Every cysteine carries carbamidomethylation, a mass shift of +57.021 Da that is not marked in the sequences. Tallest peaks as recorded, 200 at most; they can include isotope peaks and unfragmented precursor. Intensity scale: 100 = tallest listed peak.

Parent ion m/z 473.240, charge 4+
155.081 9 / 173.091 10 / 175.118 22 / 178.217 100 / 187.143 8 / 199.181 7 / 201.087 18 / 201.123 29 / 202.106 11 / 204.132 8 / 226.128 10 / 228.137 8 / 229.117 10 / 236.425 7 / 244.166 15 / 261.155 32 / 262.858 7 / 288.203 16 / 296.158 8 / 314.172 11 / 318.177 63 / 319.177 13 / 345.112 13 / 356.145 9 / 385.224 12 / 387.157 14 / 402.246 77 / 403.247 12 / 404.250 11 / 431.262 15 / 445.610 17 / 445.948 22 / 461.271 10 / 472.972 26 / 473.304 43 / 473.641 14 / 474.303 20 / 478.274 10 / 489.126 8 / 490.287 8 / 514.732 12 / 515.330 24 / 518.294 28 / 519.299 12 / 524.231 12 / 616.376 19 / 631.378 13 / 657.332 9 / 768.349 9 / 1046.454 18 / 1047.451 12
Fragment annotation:
  175.12 y1
  288.20 y2
  385.22 y3-NH3
  402.25 y3
  403.25 y3 M+1
  514.73 b7-H2O(2+)
  515.33 y4
  616.38 y5
  657.33 b4
  1046.45 b7
  1047.45 b7 M+1
Assignment: ERK[GG]EMEELDTLNIR
How sure: 99%
Formula: C77H132N24O29S
Intensity explained: 25%
Bonds covered: 7 of 13
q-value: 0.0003
From protein: DDB1- and CUL4-associated factor 6 (DCAF6, Q58WW2)
Measured neutral mass: 1888.931 Da

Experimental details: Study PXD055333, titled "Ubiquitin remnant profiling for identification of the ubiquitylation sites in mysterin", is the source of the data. Species: Homo sapiens. Experimental condition: strain: HEK293T; material: cells; genotype: mysterin ATPase mutant (K2426A/K2775A) overexpression; extract: K-ε-GG ubiquitin remnant peptide enrichment. Proteins were digested with trypsin. The mass spectrometer used was Orbitrap Fusion Lumos, with HCD as the fragmentation method.